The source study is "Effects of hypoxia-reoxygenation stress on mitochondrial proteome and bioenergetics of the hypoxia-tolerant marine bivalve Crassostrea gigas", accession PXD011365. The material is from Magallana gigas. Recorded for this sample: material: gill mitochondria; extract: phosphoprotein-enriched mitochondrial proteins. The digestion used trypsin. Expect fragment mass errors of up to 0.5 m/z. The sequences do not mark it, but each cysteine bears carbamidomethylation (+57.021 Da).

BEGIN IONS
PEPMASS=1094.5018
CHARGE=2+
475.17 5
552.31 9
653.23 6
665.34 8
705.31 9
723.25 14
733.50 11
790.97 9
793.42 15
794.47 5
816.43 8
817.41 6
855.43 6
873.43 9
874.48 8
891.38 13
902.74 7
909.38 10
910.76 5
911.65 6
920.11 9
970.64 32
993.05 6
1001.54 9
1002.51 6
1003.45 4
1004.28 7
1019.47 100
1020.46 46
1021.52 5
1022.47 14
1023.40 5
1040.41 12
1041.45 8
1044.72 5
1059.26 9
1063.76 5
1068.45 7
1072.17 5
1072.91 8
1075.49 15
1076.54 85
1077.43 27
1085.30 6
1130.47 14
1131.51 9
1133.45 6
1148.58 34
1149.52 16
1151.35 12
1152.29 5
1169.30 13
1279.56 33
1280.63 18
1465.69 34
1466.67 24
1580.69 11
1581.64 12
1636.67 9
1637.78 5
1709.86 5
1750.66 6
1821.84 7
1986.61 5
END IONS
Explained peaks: 552.31 y5; 665.34 y6; 705.31 b6-H2O; 723.25 b6; 733.50 y12++; 790.97 y13++; 793.42 y7; 794.47 y7 isotope; 855.43 y14++; 891.38 b7-H2O; 909.38 b7; 920.11 y15++; 970.64 y16++; 993.05 b16++; 1001.54 y9-H2O; 1019.47 y9; 1020.46 y9 isotope; 1022.47 b8-H2O; 1023.40 b8-H2O isotope; 1040.41 b8; 1041.45 b8 isotope; 1130.47 y10-H2O; 1148.58 y10; 1149.52 y10 isotope; 1151.35 b9-H2O; 1152.29 b9-H2O isotope; 1169.30 b9; 1279.56 y11; 1280.63 y11 isotope; 1465.69 y12; 1466.67 y12 isotope; 1580.69 y13; 1581.64 y13 isotope; 1636.67 b13; 1637.78 b13 isotope; 1709.86 y14; 1750.66 b14
Call: TFTEEDWMEPEKLNAYGK (very high)
PTMs: none
Chemical formula: C98H142N22O33S
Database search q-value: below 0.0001
Order not fixed by the main ion series: T1-F2, P10-E11, A15-Y16, G17-K18